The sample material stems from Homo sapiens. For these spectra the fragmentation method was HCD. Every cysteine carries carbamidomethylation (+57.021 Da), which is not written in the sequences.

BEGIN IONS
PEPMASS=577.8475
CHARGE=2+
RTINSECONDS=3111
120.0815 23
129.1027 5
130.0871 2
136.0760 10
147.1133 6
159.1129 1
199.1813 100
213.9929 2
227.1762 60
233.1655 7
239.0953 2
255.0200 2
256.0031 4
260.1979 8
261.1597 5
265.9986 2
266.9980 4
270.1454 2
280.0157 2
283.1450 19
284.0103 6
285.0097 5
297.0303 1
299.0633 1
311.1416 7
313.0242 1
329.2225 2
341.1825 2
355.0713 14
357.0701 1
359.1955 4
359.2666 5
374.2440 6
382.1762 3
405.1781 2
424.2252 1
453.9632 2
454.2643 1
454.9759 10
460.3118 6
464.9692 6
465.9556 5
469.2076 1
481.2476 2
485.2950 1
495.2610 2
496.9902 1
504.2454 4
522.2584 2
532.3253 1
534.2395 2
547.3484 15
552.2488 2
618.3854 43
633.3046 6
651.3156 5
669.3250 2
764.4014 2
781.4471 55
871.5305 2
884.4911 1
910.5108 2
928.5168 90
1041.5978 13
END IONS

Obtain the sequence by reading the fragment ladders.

Converting the precursor at m/z 577.8475 (2+) to neutral mass gives 1153.680 Da.

Series: y; read from: C-terminus; start: water plus a proton (19.018):
y1 147.1133: +128.0955 = K
y2 260.1979: +113.0846 = L/I
y3 359.2666: +99.0687 = V
y4 460.3118: +101.0452 = T
y5 547.3484: +87.0366 = S
y6 618.3854: +71.0370 = A
y7 781.4471: +163.0617 = Y
y8 928.5168: +147.0697 = F
y9 1041.5978: +113.0810 = L/I
The last y ion falls 113.09 short of MH+, which corresponds to L/I

With a proton (1.007) as the starting point, the b ladder from the N-terminus reads:
b2 227.1762: +226.1689 = maybe L/I + L/I
b3 374.2440: +147.0678 = F

The peptide in the match is ILFYASTVLK, at 1153.675 Da by calculation. The ladders do not distinguish L from I.

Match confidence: almost certain
Assignments: imm F 120.08, y1-18 129.10, y1-17 130.09, imm Y 136.08, y1 147.11, a2 199.18, b2 227.18, internal LF-28 233.17, y2 260.20, internal LF 261.16, internal FY-28 283.15, internal FY 311.14, internal ASTV 359.20, y3 359.27, b3 374.24, internal FYA 382.18, internal LFY 424.23, y4 460.31, internal FYAS 469.21, internal LFYA 495.26, y5 547.35, y6 618.39, y7 781.45, y8-18 910.51, y8 928.52, y9 1041.60